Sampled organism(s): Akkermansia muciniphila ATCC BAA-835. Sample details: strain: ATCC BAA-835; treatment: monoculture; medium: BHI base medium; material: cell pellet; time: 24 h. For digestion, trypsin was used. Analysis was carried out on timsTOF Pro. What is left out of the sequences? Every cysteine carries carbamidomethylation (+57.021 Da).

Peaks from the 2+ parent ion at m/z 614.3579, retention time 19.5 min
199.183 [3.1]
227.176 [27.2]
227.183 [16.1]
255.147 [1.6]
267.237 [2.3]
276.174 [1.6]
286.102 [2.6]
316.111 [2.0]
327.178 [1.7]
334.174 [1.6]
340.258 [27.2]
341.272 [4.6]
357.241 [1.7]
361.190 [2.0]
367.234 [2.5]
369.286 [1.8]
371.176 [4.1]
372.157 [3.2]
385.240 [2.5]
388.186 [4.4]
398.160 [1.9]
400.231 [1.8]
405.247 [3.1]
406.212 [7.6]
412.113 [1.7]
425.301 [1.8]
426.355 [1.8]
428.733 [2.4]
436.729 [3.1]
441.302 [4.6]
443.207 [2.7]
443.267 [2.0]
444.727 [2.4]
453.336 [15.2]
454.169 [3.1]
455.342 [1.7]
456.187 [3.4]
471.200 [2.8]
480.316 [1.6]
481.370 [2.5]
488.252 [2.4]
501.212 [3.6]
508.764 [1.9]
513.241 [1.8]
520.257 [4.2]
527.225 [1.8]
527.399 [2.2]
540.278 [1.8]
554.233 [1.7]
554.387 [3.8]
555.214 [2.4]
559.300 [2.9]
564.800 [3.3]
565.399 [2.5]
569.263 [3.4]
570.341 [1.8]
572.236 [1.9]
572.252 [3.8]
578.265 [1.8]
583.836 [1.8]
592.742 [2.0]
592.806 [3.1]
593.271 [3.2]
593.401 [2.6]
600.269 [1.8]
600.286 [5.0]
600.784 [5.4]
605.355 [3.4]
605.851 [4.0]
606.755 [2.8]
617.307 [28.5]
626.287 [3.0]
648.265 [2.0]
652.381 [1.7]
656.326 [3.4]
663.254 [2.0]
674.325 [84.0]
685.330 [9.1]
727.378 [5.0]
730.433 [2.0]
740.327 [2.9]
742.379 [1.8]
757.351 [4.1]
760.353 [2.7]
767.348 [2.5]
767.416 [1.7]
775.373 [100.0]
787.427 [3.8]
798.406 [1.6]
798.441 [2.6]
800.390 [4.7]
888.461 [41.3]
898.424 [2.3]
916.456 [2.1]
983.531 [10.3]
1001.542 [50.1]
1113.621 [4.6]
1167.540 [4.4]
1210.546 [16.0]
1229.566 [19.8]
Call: LILLTGPNMAGK
Estimated confidence: very strong, 99%
Modifications: none
Calculated mass: 1226.7057 Da
Bonds covered: 7 of 11
From protein: DNA mismatch repair protein MutS (mutS, B2UMX9)
Protein positions: 596-607
Taxon: Akkermansia muciniphila
Neutral mass: 1226.701 Da
Order taken from the database: M9-K12
Marked peaks: y8 (775.373) | y7 (674.325) | y10 (1001.542) | y9 (888.461) | y6 (617.307) | b3 (340.258) | b2 (227.176) | b4 (453.336) | y10-H2O (983.531) | y4 (406.212) | y6-NH3 (600.286) | internal ILLT (441.302) | y8++ (388.186) | y5 (520.257) | y8-H2O (757.351) | parent-NH3++ (605.851) | b5 (554.387) | parent-H2O++ (605.355) | a2 (199.183) | internal PNMAG (471.200) | b6-H2O (593.401) | internal LLTG (385.240) | y9++ (444.727)